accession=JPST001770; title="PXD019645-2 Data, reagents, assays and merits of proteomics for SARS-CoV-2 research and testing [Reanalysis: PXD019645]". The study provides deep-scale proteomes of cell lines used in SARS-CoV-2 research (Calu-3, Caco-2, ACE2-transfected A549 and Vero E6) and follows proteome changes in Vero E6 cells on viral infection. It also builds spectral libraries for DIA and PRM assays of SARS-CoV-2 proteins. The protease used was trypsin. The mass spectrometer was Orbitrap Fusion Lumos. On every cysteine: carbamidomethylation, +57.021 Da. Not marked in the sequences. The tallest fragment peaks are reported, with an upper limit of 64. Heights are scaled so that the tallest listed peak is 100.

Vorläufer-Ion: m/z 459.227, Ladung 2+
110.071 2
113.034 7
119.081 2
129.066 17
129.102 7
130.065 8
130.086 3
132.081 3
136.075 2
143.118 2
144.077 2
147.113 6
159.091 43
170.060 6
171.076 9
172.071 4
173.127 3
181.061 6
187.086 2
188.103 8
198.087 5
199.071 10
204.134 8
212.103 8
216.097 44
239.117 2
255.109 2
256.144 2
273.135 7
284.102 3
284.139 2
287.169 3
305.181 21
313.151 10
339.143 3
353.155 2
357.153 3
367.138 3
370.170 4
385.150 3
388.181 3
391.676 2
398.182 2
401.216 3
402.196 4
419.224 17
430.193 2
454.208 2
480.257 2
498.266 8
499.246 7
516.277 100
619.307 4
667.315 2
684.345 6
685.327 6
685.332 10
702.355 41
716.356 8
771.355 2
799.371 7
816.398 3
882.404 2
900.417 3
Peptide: TNWPNTGK - secure
Elemental formula: C40H60N12O13
Precursor neutral mass: 916.439 Da
Annotated peaks:
110.071 2 none
113.034 7 none
119.081 2 none
129.066 17 none
129.102 7 y(1)-18
130.065 8 none
130.086 3 y(1)-17
132.081 3 none
136.075 2 none
143.118 2 none
144.077 2 none
147.113 6 y(1)
159.091 43 immonium W
170.060 6 none
171.076 9 none
172.071 4 none
173.127 3 none
181.061 6 none
187.086 2 none
188.103 8 a(2)
198.087 5 b(2)-18
199.071 10 b(2)-17
204.134 8 y(2)
212.103 8 int. PN
216.097 44 b(2)
239.117 2 none
255.109 2 none
256.144 2 int. WP-28
273.135 7 none
284.102 3 none
284.139 2 int. WP
287.169 3 y(3)-18
305.181 21 y(3)
313.151 10 int. PNT
339.143 3 none
353.155 2 none
357.153 3 none
367.138 3 none
370.170 4 int. PNTG
385.150 3 b(3)-17
388.181 3 none
391.676 2 none
398.182 2 int. NWP
401.216 3 y(4)-18
402.196 4 y(4)-17
419.224 17 y(4)
430.193 2 none
454.208 2 none
480.257 2 none
498.266 8 y(5)-18
499.246 7 y(5)-17
516.277 100 y(5)
619.307 4 none
667.315 2 none
684.345 6 y(6)-18
685.327 6 none
685.332 10 y(6)-17
702.355 41 y(6)
716.356 8 none
771.355 2 none
799.371 7 y(7)-17
816.398 3 y(7)
882.404 2 none
900.417 3 none